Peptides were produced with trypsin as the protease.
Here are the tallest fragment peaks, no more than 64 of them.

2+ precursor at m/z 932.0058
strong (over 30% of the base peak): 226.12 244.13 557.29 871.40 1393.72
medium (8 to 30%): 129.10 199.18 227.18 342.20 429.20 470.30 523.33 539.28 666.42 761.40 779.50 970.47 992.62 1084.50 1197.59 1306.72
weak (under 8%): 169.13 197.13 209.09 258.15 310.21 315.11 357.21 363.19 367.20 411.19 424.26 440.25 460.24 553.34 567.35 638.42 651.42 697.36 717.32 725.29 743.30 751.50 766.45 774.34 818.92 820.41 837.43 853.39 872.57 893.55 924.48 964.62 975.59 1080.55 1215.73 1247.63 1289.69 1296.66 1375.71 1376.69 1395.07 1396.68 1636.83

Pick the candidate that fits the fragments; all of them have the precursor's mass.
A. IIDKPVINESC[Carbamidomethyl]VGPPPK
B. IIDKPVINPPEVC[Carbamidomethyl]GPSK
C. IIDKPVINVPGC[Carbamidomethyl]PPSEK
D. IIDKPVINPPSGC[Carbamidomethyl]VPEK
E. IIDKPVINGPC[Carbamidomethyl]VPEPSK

IIDKPVINVPGC[Carbamidomethyl]PPSEK, choice C.

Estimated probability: 99%
Peak identities: 129.10 y1-H2O, 169.13 int. PV-CO, 197.13 int. PV, 199.18 a2, 227.18 b2, 244.13 int. DK, 258.15 y2-H2O, 310.21 int. PVI, 315.11 int. PGC[Carbamidomethyl], 342.20 b3, 357.21 int. IDK, 363.19 y3, 411.19 int. PPSE, 424.26 int. PVIN, 440.25 int. DKPV, 460.24 y4, 470.30 b4, 523.33 int. PVINV, 539.28 y5-H2O, 557.29 y5, 567.35 b5, 638.42 a6, 666.42 b6, 697.36 y13^2, 717.32 y6, 761.40 y14^2, 774.34 y7, 779.50 b7, 818.92 y15^2, 853.39 y8-H2O, 871.40 y8, 893.55 b8, 964.62 a9, 970.47 y9, 975.59 b9-NH3, 992.62 b9, 1084.50 y10, 1197.59 y11, 1289.69 b12-NH3, 1296.66 y12, 1306.72 b12, 1375.71 y13-H2O, 1376.69 y13-NH3, 1393.72 y13, 1636.83 y15